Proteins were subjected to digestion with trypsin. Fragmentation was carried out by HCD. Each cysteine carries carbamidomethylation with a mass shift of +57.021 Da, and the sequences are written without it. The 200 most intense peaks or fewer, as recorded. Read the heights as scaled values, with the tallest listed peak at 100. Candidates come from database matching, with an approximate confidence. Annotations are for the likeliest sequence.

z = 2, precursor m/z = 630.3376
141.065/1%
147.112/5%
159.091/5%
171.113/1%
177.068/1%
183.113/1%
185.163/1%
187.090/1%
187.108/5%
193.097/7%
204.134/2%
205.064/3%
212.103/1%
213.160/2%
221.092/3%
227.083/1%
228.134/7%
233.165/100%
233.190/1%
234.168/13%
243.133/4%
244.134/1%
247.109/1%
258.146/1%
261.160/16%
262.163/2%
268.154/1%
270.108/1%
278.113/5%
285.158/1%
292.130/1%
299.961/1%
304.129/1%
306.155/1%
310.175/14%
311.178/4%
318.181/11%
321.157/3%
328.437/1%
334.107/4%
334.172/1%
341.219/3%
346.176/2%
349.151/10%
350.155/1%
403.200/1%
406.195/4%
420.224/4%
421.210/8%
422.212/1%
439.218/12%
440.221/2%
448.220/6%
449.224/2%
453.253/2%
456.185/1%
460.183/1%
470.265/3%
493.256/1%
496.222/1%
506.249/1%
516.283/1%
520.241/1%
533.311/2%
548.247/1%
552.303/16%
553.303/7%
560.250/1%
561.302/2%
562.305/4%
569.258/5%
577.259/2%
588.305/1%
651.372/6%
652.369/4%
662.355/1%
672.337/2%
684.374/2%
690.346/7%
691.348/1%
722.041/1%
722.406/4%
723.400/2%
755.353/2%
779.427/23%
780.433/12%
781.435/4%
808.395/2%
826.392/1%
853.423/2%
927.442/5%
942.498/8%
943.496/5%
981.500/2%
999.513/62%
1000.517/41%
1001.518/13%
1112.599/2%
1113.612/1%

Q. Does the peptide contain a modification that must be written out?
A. No, there is none to report.

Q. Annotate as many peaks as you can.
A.
y1+ 147.11
y2+ 310.18
y3+ 439.22
y4+ 552.30
y5+ 651.37
y6+ 722.41
y7+ 779.43
y8+ 942.50
y9+ 999.51
y10+ 1112.60
b2+ 261.16
b3+ 318.18
y3-H2O+ 421.21
y9-H2O+ 981.50
a2+ 233.17
IG internal 171.11
VL-CO internal 185.16
GY-CO internal 193.10
VL internal 213.16
GY internal 221.09
GAV internal 228.13
LE internal 243.13
GYG internal 278.11
YGA internal 292.13
GAVL internal 341.22
GYGA internal 349.15
LEY internal 406.20
a2+ 13C 234.17
LE internal 13C 244.13
b2+ 13C 262.16
y2+ 13C 311.18
GYGA internal 13C 350.16
y3-H2O+ 13C 422.21
y3+ 13C 440.22
y4+ 13C 553.30
y5+ 13C 652.37
y7+ 13C 780.43
y7+ 13C2 781.44
y8+ 13C 943.50
y9+ 13C 1000.52
y9+ 13C2 1001.52

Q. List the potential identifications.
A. FIGYGAVLEYK
Confidence: confident, 99%

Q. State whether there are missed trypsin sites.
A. None were missed.

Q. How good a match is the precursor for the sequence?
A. Calc. m/z 630.3372, error +0.7 ppm.

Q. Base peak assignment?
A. The peak at m/z 233.165 is assigned to a2+, which represents the first 2 residues (FI), charge 1+, minus CO.

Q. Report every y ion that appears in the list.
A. y1, y2, y3, y4, y5, y6, y7, y8, y9 and y10.